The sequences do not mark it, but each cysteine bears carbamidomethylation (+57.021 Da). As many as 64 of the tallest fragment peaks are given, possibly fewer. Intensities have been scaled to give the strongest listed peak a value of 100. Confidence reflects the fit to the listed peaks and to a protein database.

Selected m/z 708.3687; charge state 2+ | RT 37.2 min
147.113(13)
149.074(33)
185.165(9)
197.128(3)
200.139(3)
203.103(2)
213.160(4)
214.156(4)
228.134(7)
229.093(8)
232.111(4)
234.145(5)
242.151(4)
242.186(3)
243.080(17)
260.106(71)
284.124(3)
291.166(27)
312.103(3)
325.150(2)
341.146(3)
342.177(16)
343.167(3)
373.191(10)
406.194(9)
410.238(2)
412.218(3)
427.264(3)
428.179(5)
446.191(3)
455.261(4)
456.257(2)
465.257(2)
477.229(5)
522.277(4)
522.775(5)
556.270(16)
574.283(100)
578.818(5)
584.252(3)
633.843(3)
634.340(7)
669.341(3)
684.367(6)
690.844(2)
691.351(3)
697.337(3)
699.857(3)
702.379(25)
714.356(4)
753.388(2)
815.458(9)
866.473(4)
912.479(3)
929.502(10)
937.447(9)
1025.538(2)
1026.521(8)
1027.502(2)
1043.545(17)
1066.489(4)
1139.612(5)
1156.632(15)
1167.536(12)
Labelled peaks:
* 147.113 = y(1)
* 234.145 = y(2)
* 291.166 = y(3)
* 406.194 = y(4)
* 477.229 = y(5)
* 574.283 = y(6)
* 702.379 = y(7)
* 815.458 = y(8)
* 929.502 = y(9)
* 465.257 = y(9)²⁺
* 1043.545 = y(10)
* 522.277 = y(10)²⁺
* 1156.632 = y(11)
* 578.818 = y(11)²⁺
* 260.106 = b(2)
* 373.191 = b(3)
* 714.356 = b(6)
* 556.270 = y(6)-H2O
* 684.367 = y(7)-H2O
* 912.479 = y(9)-NH3
* 456.257 = y(9)-H2O²⁺
* 1025.538 = y(10)-H2O
* 1026.521 = y(10)-NH3
* 1139.612 = y(11)-NH3
* 633.843 = y(12)-H2O²⁺
* 634.340 = y(12)-NH3²⁺
* 243.080 = b(2)-NH3
* 584.252 = b(5)-NH3
* 697.337 = b(6)-NH3
* 232.111 = a(2)
* 699.857 = precursor-NH3²⁺
* 200.139 = int(LN-CO)
* 214.156 = int(QL-CO)
* 228.134 = int(LN)
* 229.093 = int(NN)
* 242.151 = int(QL)
* 242.186 = int(LK)
* 284.124 = int(PAD)
* 341.146 = int(PADG)
* 342.177 = int(LNN)
* 412.218 = int(KPAD)
* 428.179 = int(PADGS)
* 455.261 = int(LNNL)
* 522.775 = y(10)²⁺ 13C
Candidate: MQLNNLKPADGSK [firm, 99%]
Formula: C59H102N18O20S
Calculated monoisotopic mass: 1414.7238 Da
Intensity explained: 81%
Protein: Large ribosomal subunit protein uL15 (rplO, Q1LI56)
Neutral mass: 1414.723 Da
Residues whose order the peaks leave open: M1-Q2

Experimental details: The sample was taken from Cupriavidus metallidurans CH34. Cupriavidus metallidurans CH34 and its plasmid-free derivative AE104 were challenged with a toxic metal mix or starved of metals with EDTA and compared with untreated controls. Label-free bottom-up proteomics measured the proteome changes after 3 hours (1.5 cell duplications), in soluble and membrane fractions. The sample: medium: Tris-buffered mineral salt medium with sodium gluconate. Digestion of the proteins employed trypsin. Setup: Orbitrap Exploris 480, HCD.